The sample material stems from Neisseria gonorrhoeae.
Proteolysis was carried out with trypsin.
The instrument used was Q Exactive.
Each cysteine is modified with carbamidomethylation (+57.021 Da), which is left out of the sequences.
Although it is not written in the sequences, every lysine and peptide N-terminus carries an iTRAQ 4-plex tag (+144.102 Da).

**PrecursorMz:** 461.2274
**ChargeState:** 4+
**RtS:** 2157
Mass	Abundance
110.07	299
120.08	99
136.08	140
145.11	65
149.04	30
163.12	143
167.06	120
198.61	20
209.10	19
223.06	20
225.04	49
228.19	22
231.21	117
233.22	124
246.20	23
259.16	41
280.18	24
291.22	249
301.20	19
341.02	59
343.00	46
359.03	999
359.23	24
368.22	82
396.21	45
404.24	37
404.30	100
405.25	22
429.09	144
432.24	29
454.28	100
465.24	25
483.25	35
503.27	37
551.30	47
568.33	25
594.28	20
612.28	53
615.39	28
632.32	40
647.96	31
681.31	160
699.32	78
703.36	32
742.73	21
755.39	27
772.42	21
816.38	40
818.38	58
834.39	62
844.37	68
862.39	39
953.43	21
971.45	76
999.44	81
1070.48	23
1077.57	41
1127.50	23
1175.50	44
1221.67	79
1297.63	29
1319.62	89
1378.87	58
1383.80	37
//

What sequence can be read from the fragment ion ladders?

Taking the precursor at m/z 461.2274 with its charge of 4+, we get a neutral mass of 1840.880 Da.

y ions read from the C-terminal end; the starting point is water plus a proton (19.018):
y1 291.22: +272.20 = K(+144.10)
y2 454.28: +163.06 = Y
y3 568.33: +114.05 = N
y5 772.42: +204.09 = tentatively F + G, order unknown
Whole peptide (MH+) minus the last y ion: 1069.47 = unidentified residues

b series, N-terminal residue first, counted from a proton (1.007):
b1 259.16: +258.15 = N with the terminal +144.10
b2 396.21: +137.05 = H
b3 483.25: +87.04 = S
b4 612.28: +129.03 = E
b5 699.32: +87.04 = S
b6 862.39: +163.07 = Y
b7 999.44: +137.05 = H
b8 1070.48: +71.04 = A
b9 1127.50: +57.02 = G

b 1127.50 plus y 568.33 differs from the neutral mass plus two protons by 147.07 = F

Peptide matched to the spectrum: NHSESYHAGFNYK, computed mass 1840.874 Da.

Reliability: 99%
Peak assignments:
110.07 → imm(H)
120.08 → imm(F)
136.08 → imm(Y)
198.61 → b2(2+)
259.16 → b1
291.22 → y1
368.22 → a2
396.21 → b2
454.28 → y2
465.24 → b3-H2O
483.25 → b3
551.30 → y3-NH3
568.33 → y3
594.28 → b4-H2O
612.28 → b4
681.31 → b5-H2O
699.32 → b5
755.39 → y5-NH3
772.42 → y5
844.37 → b6-H2O
862.39 → b6
971.45 → a7
999.44 → b7
1070.48 → b8
1127.50 → b9